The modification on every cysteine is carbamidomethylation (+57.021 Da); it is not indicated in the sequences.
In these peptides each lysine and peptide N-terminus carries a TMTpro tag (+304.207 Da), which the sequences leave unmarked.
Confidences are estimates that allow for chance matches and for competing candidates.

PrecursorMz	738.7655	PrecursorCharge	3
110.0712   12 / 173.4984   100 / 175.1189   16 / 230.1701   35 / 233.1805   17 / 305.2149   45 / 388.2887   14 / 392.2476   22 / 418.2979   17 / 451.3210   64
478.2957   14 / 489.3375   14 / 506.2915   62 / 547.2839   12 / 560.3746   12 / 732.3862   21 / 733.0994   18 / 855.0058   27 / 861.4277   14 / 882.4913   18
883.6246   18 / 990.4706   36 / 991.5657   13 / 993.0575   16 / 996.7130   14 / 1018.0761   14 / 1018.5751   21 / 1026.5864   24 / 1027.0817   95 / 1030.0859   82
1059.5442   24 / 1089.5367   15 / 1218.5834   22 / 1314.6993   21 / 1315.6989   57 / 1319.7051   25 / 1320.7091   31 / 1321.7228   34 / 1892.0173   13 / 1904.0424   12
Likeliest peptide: SNPEEEVELKK
Probability correct: 0.99
Modified residues: only the fixed ones; Chemical formula: C79[13C]21H167N17[15N]6O31; Calculated mass: 2213.2725 Da; Intensity explained: 35%; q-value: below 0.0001; Taxon: Mus musculus; Observed mass: 2213.275 Da
Explained peaks:
110.0712   12 [unassigned] / 173.4984   100 [unassigned] / 175.1189   16 [unassigned] / 230.1701   35 [unassigned] / 233.1805   17 [unassigned] / 305.2149   45 [cleaved tag] / 388.2887   14 [unassigned] / 392.2476   22 [b1] / 418.2979   17 [unassigned] / 451.3210   64 [y1]
478.2957   14 [a2] / 489.3375   14 [unassigned] / 506.2915   62 [b2] / 547.2839   12 [unassigned] / 560.3746   12 [unassigned] / 732.3862   21 [b4] / 733.0994   18 [unassigned] / 855.0058   27 [y9^2] / 861.4277   14 [b5] / 882.4913   18 [b10^2]
883.6246   18 [y2] / 990.4706   36 [b6] / 991.5657   13 [unassigned] / 993.0575   16 [unassigned] / 996.7130   14 [y3] / 1018.0761   14 [unassigned] / 1018.5751   21 [unassigned] / 1026.5864   24 [unassigned] / 1027.0817   95 [unassigned] / 1030.0859   82 [unassigned]
1059.5442   24 [unassigned] / 1089.5367   15 [b7] / 1218.5834   22 [b8] / 1314.6993   21 [unassigned] / 1315.6989   57 [unassigned] / 1319.7051   25 [unassigned] / 1320.7091   31 [unassigned] / 1321.7228   34 [unassigned] / 1892.0173   13 [unassigned] / 1904.0424   12 [unassigned]

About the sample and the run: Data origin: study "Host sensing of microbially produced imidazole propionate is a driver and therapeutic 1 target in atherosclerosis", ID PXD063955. The biological material was derived from Mus musculus. The peptides result from digestion with trypsin. Acquisition details: instrument Orbitrap Fusion, fragmentation HCD.